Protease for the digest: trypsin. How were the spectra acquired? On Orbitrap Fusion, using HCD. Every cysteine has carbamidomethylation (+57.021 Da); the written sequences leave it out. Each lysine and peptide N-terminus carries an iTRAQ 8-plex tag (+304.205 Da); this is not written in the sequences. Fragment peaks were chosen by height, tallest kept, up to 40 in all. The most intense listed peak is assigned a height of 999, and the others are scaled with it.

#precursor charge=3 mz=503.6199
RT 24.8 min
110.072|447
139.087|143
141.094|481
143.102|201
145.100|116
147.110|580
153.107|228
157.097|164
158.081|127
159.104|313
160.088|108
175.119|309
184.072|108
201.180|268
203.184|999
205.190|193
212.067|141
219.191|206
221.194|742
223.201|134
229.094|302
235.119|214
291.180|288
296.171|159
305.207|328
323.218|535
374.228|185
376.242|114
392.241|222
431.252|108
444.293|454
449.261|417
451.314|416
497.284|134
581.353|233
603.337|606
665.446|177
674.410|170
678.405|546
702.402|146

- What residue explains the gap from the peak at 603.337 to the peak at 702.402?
  Spacing 99.065 -> valine (V), residue mass 99.068.

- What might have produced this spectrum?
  {"SGPGVEPHGVLR": 0.99}

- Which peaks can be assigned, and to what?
  175.119 → y1 +R
444.293 → y4 +GVL
581.353 → y5 +H
291.180 → y5^2+
678.405 → y6 +P
392.241 → b1 +S
449.261 → b2 +G
603.337 → b4 +PG
702.402 → b5 +V
431.252 → b2-18
674.410 → a5
110.072 → immonium H

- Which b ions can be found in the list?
  b1, b2, b4 and b5.

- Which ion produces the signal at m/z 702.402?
  m/z 702.402, ion b5, the first 5 residues (SGPGV), charge 1+.

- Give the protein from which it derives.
  Filamin C (FLNC, A0A8D0QL10), residues 1278 to 1289; it is shared, with other genes numbering 10.